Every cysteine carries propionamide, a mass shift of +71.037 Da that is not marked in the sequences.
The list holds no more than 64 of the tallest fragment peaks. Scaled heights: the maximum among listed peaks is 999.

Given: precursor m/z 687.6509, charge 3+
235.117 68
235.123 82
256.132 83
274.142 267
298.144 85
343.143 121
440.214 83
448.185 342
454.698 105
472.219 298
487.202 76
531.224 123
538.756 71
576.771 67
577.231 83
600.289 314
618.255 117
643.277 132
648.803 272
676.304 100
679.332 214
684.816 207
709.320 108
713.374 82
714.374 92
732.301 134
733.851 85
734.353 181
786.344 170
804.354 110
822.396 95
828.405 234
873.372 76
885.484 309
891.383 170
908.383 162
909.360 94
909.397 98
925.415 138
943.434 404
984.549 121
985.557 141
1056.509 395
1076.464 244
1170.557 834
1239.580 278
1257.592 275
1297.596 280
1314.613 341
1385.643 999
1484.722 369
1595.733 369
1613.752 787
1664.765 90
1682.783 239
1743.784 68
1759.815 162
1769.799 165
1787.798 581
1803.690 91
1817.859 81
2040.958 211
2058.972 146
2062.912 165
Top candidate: HPHDIIDDINSGAVECPAS [99%]
Modifications: only the fixed ones
Chemical formula: C86H133N25O32S
Precursor mass error: +1.9 ppm
Species: Homo sapiens
Fragment matches: b2 = 235.117 | y3-H2O = 256.132 | y3 = 274.142 | internal CPA = 343.143 | y4 = 448.185 | b8 2+ = 472.219 | b4 = 487.202 | b10-H2O 2+ = 576.771 | y5 = 577.231 | b5 = 600.289 | b12-H2O 2+ = 648.803 | y6 = 676.304 | b13-NH3 2+ = 684.816 | b6 = 713.374 | b14-H2O 2+ = 733.851 | b14-NH3 2+ = 734.353 | y8-H2O = 786.344 | y8 = 804.354 | b7 = 828.405 | y9-H2O = 873.372 | y9 = 891.383 | b8-H2O = 925.415 | b8 = 943.434 | b9 = 1056.509 | b10 = 1170.557 | b11-H2O = 1239.580 | b11 = 1257.592 | b12-NH3 = 1297.596 | b12 = 1314.613 | b13 = 1385.643 | b14 = 1484.722 | b15-H2O = 1595.733 | b15 = 1613.752 | a16 = 1759.815 | b16-H2O = 1769.799 | b16 = 1787.798

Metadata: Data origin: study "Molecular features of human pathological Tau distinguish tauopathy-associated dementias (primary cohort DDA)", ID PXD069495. Organism of origin: Homo sapiens. Sample conditions: material: cerebral cortex; clinical group: chronic traumatic encephalopathy; extract: sarkosyl-insoluble fraction. Protein digestion was performed with trypsin. MS instrument: timsTOF Pro.